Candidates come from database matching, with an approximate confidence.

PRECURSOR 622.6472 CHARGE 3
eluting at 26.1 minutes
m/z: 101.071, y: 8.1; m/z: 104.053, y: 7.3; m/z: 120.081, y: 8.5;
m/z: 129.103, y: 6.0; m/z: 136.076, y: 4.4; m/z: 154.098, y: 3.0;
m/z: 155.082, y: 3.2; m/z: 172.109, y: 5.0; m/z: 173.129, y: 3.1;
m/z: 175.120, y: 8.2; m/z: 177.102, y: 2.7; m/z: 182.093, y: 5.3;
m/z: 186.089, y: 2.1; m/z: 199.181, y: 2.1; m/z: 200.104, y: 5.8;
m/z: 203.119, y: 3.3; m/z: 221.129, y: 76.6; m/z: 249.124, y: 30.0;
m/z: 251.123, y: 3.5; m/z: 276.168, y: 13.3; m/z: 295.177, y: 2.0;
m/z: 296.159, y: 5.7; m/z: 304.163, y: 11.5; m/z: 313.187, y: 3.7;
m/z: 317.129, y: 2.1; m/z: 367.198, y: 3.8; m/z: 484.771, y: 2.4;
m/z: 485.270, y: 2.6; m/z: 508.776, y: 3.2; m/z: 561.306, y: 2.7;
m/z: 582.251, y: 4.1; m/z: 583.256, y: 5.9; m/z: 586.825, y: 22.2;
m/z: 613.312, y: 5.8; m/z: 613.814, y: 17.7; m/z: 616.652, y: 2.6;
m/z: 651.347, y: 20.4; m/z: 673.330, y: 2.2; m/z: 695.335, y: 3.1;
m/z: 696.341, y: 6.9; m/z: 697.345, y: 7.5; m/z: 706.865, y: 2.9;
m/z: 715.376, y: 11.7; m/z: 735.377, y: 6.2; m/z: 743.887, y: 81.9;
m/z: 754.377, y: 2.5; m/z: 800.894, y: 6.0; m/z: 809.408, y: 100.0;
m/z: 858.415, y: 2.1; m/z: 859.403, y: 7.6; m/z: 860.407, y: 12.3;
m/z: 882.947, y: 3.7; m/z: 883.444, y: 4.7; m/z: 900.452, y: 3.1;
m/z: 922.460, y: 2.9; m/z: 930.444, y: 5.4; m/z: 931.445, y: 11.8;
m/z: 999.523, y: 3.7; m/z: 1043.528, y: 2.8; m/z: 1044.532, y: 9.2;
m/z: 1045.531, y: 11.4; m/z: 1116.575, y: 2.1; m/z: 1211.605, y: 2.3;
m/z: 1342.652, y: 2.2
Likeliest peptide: TFMGQEGVVNIERETR [almost certain, 99%]
Modified residues: none
Theoretical neutral mass: 1864.9101 Da
Share of listed intensity explained: 70%
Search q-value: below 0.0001
Explained peaks: 809.408 [y14++], 743.887 [y13++], 221.129 [a2+], 249.124 [b2+], 586.825 [y10++], 651.347 [y11++], 276.168 [y2+], 931.445 [b9-H2O+], 715.376 [y12++], 120.081 [Imm-F], 175.120 [y1+], 101.071 [Imm-Q], 104.053 [Imm-M], 735.377 [y13-NH3++], 800.894 [y14-NH3++], 883.444 [y15++ iso1], 313.187 [internal-VVN], 999.523 [y8-NH3+], 882.947 [y15++], 508.776 [y8++], 900.452 [y7-NH3+], 706.865 [y12-NH3++], 673.330 [y5-NH3+], 317.129 [internal-MGQ], 186.089 [internal-GQ]

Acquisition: Organism of origin: Desulfofundulus sp. TPOSR. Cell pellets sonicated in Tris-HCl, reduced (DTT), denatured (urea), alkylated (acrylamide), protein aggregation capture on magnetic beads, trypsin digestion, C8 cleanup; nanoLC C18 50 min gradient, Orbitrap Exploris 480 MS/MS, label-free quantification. Conditions of this sample: strain: TPOSR (DSM 110707); genome: GCF_011393055.1; material: cells; treatment: lactate (20 mM) as electron donor; time: mid-exponential phase. enzyme=trypsin. Acquisition details: instrument Orbitrap Exploris 480, fragmentation HCD.